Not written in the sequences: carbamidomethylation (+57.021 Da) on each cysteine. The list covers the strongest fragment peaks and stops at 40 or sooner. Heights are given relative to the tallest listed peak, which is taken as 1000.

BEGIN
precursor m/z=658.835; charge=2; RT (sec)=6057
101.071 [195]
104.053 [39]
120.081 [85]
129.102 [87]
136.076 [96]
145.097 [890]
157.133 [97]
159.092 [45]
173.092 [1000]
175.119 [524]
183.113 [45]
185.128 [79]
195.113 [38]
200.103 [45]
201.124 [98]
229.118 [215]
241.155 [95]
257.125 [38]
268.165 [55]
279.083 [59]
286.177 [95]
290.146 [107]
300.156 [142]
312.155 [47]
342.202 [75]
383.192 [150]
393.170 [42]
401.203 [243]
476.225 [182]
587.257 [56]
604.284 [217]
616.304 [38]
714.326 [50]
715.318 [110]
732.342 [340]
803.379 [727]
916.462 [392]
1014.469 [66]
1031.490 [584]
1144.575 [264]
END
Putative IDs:
- TALDLAQQWDR | high
Molecular formula: C57H89N17O19
Calculated mass: 1315.6521 Da
Explained intensity: 91%
Bond coverage: 9 of 10
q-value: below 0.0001
Neutral mass: 1315.655 Da
Order taken from the database: T1-A2
Fragment matches: 101.071 (immonium Q), 145.097 (a2), 157.133 (int AL-CO), 159.092 (immonium W), 173.092 (b2), 175.119 (y1), 185.128 (int AL), 200.103 (int AQ), 201.124 (int LD-CO), 229.118 (int LD), 257.125 (int QQ), 268.165 (b3-H2O), 286.177 (b3), 290.146 (y2), 300.156 (int ALD), 342.202 (int LDL), 383.192 (b4-H2O), 401.203 (b4), 476.225 (y3), 587.257 (y4-NH3), 604.284 (y4), 714.326 (y5-H2O), 715.318 (y5-NH3), 732.342 (y5), 803.379 (y6), 916.462 (y7), 1014.469 (y8-NH3), 1031.490 (y8), 1144.575 (y9)

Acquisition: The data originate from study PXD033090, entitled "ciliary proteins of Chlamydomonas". The origin of the sample is Chlamydomonas reinhardtii. Cleavage enzyme: trypsin. Measured on Q Exactive HF (HCD).